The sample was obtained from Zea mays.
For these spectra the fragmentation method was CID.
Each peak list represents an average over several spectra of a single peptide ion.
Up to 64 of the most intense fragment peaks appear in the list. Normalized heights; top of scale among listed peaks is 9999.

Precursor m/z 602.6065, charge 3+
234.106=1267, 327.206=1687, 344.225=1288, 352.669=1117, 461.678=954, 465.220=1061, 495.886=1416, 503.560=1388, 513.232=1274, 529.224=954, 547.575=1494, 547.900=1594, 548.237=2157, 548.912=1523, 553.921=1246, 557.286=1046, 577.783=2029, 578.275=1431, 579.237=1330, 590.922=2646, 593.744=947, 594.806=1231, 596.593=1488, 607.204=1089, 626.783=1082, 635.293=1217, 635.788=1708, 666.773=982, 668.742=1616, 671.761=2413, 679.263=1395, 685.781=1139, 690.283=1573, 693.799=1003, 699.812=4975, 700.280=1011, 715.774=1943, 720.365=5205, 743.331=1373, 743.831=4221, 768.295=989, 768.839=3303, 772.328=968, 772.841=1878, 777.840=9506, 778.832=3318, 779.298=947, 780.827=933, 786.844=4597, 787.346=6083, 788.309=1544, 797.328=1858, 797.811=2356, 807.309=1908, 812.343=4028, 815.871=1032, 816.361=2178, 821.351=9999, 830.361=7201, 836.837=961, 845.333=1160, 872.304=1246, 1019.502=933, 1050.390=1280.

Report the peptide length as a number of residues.
Residues: 16.

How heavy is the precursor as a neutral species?
1804.798 Da; that is (m/z − 1.00728) times 3.

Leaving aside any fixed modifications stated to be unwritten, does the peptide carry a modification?
No, none.

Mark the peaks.
y2 +SQ 234.106 | y14^2 797.328 | b6 720.365 | b10^2 577.783 | b11^2 +D 635.293 | b12^2 +E 699.812 | b13^2 +S 743.331 | b14^2 +S 786.844 | b15^2 +S 830.361 | y14-18^2 788.309 | y15-17^2 845.333 | b11-17^2 626.783 | b14-18^2 777.840 | b15-18^2 821.351 | prec-18^3 596.593 | internal PAEHDE 679.263 | b10^2+i 578.275 | b11^2+i 635.788 | b14^2+i 787.346

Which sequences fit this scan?
VLNQHQPAEHDESSSQ [very strong]

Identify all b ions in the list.
b6, b10, b11, b12, b13, b14 and b15.